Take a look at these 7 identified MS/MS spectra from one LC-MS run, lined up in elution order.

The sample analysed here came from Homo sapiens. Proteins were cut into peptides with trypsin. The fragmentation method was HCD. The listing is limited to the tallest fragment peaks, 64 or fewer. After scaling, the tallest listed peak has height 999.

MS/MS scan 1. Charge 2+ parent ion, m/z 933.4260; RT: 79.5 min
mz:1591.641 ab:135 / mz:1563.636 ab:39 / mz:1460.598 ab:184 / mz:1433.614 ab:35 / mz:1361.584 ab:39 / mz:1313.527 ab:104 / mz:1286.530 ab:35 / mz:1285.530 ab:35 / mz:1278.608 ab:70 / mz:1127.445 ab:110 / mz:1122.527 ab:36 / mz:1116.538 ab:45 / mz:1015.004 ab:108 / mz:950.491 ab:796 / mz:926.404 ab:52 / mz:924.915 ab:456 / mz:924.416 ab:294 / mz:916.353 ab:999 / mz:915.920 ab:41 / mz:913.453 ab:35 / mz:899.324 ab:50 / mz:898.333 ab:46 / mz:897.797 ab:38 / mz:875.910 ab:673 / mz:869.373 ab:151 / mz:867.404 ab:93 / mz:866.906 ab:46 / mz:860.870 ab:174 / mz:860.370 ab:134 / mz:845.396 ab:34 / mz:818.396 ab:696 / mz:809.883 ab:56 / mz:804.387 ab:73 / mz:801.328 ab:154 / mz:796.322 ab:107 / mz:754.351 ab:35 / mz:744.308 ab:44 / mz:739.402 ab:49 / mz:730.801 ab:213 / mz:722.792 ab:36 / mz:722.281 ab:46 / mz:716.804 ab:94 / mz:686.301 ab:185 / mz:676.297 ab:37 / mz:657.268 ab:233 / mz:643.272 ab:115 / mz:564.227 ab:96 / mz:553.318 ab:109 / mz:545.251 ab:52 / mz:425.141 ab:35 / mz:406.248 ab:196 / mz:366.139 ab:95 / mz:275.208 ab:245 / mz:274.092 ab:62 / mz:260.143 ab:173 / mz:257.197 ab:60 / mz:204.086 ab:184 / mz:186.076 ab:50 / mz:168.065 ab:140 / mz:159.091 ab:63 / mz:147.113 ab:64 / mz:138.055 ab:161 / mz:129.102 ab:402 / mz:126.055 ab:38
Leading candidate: N[+0.9840]DGHYRGDPNWFMKK
Probability: 99%
PTMs: deamidation on N1 | Intensity explained: 79% | Organism: Homo sapiens
Peak annotations: 916.353: b8, 950.491: y7, 818.396: y13^2, 875.910: y14^2, 924.915: p-NH3^2, 129.102: y1-H2O, 924.416: p-H2O^2, 275.208: y2, 657.268: b11^2, 730.801: b12^2, 406.248: y3, 1460.598: b12, 860.870: b14^2+i, 260.143: internal MK, 801.328: b7, 1591.641: b13, 860.370: b14^2, 1127.445: b10, 553.318: y4, 796.322: b13^2, 1313.527: b11, 564.227: b10^2, 867.404: y14-NH3^2, 804.387: internal PNWFMK, 147.113: y1, 159.091: imm W, 257.197: y2-H2O, 809.883: y13-NH3^2, 545.251: internal PNWF, 899.324: b8-NH3, 739.402: y5, 866.906: y14-H2O^2, 744.308: b6, 1563.636: a13, 425.141: b4, 1286.530: a11+i, 1285.530: a11

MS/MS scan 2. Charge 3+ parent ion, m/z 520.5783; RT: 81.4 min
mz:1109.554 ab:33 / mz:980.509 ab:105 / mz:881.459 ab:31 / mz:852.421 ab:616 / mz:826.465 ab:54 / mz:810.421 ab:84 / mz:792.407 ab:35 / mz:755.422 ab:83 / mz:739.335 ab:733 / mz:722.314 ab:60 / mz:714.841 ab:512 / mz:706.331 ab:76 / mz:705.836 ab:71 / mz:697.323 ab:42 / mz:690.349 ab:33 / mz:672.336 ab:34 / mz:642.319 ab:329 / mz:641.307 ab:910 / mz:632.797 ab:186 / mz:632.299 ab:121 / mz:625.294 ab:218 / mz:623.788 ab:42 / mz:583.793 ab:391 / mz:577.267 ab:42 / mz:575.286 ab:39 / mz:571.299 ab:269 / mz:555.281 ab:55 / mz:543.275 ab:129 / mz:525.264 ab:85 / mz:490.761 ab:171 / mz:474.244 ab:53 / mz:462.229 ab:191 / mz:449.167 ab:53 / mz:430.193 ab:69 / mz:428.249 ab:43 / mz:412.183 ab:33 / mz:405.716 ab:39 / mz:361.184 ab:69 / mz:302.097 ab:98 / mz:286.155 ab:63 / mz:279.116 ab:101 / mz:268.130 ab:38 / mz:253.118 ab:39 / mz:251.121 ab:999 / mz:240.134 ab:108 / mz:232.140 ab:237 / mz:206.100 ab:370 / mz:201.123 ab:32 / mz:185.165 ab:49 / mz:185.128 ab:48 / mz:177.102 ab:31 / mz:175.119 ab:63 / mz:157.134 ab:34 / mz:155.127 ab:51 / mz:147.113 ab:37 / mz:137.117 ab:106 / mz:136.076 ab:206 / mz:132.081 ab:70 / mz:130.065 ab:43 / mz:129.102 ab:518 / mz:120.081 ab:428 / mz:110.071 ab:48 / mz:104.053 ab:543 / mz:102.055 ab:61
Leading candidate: MFN[+0.9840]GEKINYTEGR
Probability: 99%
PTMs: deamidation on N3 | Intensity explained: 70% | Organism: Homo sapiens
Peak annotations: 251.121: a2, 641.307: y11^2, 739.335: y6, 852.421: y7, 104.053: imm M, 714.841: y12^2, 120.081: imm F, 583.793: y10^2, 232.140: y2, 625.294: y5, 136.076: imm Y, 462.229: y4, 632.797: y11-NH3^2, 490.761: y8^2, 632.299: y11-H2O^2, 980.509: y8, 279.116: b2, 302.097: internal N[+0.9840]GE, 706.331: y12-NH3^2, 705.836: y12-H2O^2, 430.193: internal N[+0.9840]GEK, 361.184: y3, 175.119: y1, 102.055: imm E, 722.314: y6-NH3, 555.281: y9^2, 449.167: internal FN[+0.9840]GE, 428.249: internal GEKI, 1109.554: y9

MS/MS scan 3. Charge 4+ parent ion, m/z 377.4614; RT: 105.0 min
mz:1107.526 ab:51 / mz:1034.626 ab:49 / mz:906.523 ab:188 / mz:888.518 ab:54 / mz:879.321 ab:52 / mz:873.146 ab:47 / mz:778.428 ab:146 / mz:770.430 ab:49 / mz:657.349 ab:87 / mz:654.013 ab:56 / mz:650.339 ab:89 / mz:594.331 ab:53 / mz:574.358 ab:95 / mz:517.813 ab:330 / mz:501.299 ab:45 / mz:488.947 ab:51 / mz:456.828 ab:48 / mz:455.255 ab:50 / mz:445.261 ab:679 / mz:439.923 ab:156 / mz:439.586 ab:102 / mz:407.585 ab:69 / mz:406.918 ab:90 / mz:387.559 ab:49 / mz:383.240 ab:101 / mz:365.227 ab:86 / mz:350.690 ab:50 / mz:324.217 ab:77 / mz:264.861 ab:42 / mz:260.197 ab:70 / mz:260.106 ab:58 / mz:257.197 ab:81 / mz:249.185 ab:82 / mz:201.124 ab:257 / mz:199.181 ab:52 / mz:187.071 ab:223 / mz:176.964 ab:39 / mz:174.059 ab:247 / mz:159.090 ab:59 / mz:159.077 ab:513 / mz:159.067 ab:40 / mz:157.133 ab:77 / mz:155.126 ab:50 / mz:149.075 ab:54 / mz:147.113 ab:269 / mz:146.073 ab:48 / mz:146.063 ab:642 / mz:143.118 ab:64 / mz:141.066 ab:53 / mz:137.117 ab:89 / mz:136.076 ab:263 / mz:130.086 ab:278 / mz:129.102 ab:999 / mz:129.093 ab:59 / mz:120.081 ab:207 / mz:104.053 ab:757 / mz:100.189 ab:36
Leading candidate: [+42.0106]-MDAIKKKMQMLK
Probability: 99%
PTMs: acetylation on the N-terminus | Intensity explained: 68%
Peak annotations: 129.102: y1-H2O, 104.053: imm M, 445.261: y11^3, 146.063: a1, 159.077: internal DA-CO, 517.813: y8^2, 130.086: y1-NH3, 147.113: y1, 174.059: b1, 187.071: internal DA, 906.523: y7, 778.428: y6, 383.240: y9^3, 574.358: y9^2, 406.918: y10^3, 650.339: y5, 257.197: internal KK, 260.197: y2, 260.106: internal MQ, 1034.626: y8

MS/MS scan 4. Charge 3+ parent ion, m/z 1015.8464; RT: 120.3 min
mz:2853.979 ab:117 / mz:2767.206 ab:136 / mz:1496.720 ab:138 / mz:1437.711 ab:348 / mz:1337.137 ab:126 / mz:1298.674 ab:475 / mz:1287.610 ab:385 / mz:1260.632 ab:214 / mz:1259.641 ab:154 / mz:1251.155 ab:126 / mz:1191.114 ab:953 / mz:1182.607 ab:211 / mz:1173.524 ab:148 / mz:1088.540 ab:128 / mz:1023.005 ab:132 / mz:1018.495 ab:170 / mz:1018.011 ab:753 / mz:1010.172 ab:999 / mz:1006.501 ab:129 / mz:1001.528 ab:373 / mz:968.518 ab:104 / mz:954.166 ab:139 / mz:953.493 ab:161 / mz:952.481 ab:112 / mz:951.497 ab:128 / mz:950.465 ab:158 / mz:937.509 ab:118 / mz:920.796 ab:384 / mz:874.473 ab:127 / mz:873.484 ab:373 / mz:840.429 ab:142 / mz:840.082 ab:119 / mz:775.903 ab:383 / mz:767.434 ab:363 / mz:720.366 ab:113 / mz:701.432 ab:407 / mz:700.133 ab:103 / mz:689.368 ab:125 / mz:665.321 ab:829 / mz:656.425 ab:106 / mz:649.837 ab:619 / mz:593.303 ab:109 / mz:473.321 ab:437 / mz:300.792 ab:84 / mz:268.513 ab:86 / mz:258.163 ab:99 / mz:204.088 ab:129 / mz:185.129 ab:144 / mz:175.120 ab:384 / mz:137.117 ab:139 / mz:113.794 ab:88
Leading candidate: WVGGQHPC[+57.0215]FIIAEIGQNHQGDLDVAKR
Probability: 90%
PTMs: carbamidomethylation on C8 | Intensity explained: 52% | Organism: Homo sapiens
Peak annotations: 1010.172: p-NH3^3, 1191.114: y21^2, 665.321: b6, 473.321: y4, 701.432: y6, 920.796: y25^3, 175.120: y1, 775.903: y14^2, 1001.528: y9, 873.484: y8, 1437.711: y13, 1182.607: y21-NH3^2, 1259.641: y22^2, 185.129: internal IA, 840.429: y15^2, 1023.005: b18^2, 258.163: a2

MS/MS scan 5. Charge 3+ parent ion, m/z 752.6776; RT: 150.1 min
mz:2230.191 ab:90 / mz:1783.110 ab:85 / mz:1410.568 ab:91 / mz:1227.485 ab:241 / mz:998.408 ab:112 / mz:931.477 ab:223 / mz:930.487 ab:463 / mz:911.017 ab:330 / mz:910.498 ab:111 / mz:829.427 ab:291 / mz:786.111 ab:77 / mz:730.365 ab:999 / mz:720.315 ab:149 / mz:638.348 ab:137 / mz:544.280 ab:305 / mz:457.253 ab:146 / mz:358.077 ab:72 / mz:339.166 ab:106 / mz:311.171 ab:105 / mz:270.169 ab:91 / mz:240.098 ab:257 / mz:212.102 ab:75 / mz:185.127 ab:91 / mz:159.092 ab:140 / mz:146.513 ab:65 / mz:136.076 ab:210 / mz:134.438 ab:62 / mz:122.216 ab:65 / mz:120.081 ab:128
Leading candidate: [+43.0058]-MFRNQYDNDVTVWSPQGR
Probability: 90%
PTMs: carbamylation on the N-terminus | Intensity explained: 62% | Organism: Homo sapiens
Peak annotations: 730.365: y6, 930.487: y8, 544.280: y5, 829.427: y7, 1227.485: b9, 136.076: imm Y, 720.315: b5, 457.253: y4, 159.092: imm W, 120.081: imm F, 998.408: b7, 1410.568: b11-NH3

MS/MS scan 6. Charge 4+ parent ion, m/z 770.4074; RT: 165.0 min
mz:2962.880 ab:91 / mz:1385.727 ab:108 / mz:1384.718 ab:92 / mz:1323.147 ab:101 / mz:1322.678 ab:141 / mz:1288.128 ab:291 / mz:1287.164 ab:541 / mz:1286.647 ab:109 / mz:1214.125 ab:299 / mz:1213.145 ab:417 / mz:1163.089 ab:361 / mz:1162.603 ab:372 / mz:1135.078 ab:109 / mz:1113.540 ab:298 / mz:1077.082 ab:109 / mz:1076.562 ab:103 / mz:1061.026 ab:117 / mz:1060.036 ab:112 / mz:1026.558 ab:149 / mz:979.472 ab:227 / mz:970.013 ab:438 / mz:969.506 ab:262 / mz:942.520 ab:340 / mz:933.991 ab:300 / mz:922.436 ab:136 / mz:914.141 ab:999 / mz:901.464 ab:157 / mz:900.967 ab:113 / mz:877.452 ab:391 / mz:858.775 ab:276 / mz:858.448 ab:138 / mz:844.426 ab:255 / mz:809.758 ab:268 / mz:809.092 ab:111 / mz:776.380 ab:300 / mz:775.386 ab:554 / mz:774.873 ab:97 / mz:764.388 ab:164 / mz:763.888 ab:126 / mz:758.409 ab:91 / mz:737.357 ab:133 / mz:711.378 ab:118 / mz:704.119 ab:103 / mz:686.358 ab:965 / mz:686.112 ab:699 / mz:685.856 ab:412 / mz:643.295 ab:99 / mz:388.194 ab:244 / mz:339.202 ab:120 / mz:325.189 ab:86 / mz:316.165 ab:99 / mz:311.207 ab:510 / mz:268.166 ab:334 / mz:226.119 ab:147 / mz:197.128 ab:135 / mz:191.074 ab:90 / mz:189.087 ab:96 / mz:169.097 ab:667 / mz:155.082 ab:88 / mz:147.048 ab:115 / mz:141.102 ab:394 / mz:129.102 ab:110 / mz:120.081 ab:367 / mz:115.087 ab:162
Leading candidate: IGPAPAFTGDTIALNIIKGNEEGYFGTRR
Probability: 90%
PTMs: none | Intensity explained: 38% | Organism: Homo sapiens
Peak annotations: 914.141: y25^3, 1287.164: b25-NH3^2, 311.207: a4, 970.013: y17^2+i, 1213.145: y22^2, 877.452: y15^2, 1162.603: y21^2, 120.081: imm F, 268.166: b3, 933.991: y16^2, 969.506: y17^2, 764.388: y13^2+i, 226.119: internal GPA, 763.888: y13^2, 339.202: b4, 809.092: y22^3, 1286.647: y23^2, 1076.562: y19^2, 643.295: y11^2, 316.165: internal PAF

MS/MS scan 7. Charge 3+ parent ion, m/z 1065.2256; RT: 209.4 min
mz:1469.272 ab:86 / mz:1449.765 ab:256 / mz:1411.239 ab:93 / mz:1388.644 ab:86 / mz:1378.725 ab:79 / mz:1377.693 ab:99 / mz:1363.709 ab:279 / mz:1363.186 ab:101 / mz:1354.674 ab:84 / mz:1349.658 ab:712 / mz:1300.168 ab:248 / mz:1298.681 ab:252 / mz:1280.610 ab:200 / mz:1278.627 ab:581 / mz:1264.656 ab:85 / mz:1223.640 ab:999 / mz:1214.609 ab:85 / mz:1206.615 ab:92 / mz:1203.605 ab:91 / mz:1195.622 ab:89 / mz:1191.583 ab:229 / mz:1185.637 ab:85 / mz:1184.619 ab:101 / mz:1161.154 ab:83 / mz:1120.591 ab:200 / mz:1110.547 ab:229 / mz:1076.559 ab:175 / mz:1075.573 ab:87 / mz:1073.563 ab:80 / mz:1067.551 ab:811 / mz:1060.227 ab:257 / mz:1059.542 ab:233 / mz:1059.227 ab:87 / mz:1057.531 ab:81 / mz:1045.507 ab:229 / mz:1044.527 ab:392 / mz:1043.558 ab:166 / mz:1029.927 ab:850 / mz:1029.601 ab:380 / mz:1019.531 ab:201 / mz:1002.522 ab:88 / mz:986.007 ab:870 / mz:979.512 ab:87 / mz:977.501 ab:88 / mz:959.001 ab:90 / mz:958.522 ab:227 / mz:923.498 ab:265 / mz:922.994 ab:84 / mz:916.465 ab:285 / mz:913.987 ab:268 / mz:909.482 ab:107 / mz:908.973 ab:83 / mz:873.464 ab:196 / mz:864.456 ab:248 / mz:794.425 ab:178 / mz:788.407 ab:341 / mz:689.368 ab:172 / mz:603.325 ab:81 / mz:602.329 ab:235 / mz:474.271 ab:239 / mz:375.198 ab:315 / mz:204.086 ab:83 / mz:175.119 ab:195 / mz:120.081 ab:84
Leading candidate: SGGGPLEDLQRLPGPLGTVASFQQWQVAER
Probability: 99%
PTMs: none | Intensity explained: 62% | Organism: Homo sapiens
Peak annotations: 1223.640: b12, 986.007: y18^2, 1349.658: y11, 1278.627: y10, 1044.527: y8, 788.407: y6, 375.198: y3, 916.465: y7, 913.987: b19-H2O^2, 1298.681: y23^2, 864.456: b18-H2O^2, 474.271: y4, 602.329: y5, 1059.542: p-NH3^3, 1191.583: y9, 1110.547: b11, 958.522: b20^2, 1120.591: y20^2, 873.464: b18^2, 175.119: y1, 794.425: b16^2, 689.368: b14^2, 909.482: y16^2+i, 1184.619: y21^2, 1363.186: y24^2, 1377.693: b14, 1411.239: y25-NH3^2, 1206.615: b12-NH3, 1203.605: b24^2, 977.501: y18-NH3^2, 1059.227: p-H2O^3, 1075.573: b22^2, 922.994: b19^2, 1354.674: y24-NH3^2, 120.081: imm F, 908.973: y16^2, 603.325: b12-H2O^2